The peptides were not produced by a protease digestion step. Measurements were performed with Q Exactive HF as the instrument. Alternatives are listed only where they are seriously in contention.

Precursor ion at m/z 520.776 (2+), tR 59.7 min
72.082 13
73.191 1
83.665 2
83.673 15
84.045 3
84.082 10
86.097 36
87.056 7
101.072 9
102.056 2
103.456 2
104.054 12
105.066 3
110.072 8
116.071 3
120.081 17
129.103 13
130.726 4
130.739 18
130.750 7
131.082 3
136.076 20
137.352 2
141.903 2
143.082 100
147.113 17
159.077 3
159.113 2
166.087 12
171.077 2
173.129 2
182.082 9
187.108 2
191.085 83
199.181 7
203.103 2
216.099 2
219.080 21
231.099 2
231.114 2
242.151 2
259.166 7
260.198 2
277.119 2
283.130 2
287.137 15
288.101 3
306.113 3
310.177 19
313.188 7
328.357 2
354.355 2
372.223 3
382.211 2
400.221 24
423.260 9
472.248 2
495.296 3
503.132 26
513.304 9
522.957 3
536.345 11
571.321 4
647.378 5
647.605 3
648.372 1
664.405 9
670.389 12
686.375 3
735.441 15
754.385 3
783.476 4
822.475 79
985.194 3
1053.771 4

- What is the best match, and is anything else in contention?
  1. SMSAQLLYK | very strong

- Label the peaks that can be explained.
  191.085	a2
822.475	y7
86.097	Imm-L/I
400.221	int(SAQL)
219.080	b2
136.076	Imm-Y
310.177	y2
147.113	y1
287.137	int(SAQ)
735.441	y6
129.103	y1-H2O
104.054	Imm-M
536.345	y4
84.082	Imm-K-NH3
423.260	y3
664.405	y5
101.072	Imm-Q
313.188	int(AQL)
647.378	y5-NH3
159.077	int(SA)
288.101	b3-H2O
306.113	b3
131.082	int(SA-CO)
84.045	Imm-Q-NH3
242.151	int(QL)

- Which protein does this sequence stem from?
  Rabankyrin-5 (ANKFY1, Q9P2R3), residues 204 to 212.

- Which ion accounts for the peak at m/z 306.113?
  m/z 306.113 corresponds to b3, i.e. the first 3 residues (SMS), charge 1+.

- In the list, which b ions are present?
  b2 and b3.